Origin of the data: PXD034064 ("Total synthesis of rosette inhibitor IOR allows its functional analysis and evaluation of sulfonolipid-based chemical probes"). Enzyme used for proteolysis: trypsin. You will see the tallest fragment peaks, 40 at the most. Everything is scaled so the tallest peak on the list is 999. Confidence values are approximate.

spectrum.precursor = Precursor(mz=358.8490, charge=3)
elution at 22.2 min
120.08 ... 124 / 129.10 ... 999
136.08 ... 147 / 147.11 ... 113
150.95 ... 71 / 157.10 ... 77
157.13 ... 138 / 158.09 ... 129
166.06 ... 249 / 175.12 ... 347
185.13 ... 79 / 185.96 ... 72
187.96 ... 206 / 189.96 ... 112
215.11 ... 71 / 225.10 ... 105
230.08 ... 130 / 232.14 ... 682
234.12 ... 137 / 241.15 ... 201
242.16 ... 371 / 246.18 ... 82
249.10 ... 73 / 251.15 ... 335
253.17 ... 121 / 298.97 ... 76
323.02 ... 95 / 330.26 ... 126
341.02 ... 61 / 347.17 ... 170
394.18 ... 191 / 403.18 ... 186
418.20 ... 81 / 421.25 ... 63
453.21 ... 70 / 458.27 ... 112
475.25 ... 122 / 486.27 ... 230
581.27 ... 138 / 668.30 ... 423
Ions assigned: 129.10 is a2, 232.14 is y2, 668.30 is y6, 175.12 is y1, 251.15 is int IH, 394.18 is y7-H2O++, 403.18 is y7++, 347.17 is y3, 136.08 is immonium Y, 581.27 is y5, 158.09 is y1-NH3, 225.10 is int HS, 418.20 is y4, 157.10 is b2, 215.11 is y2-NH3
Top candidate: GVIHSYADGR, probability 99%
Modifications: none; Theoretical neutral mass: 1073.5254 Da; Intensity explained: 56%; Bonds covered: 8 of 9; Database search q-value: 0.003; Measured neutral mass: 1073.525 Da; Residues whose order the peaks leave open: G1-V2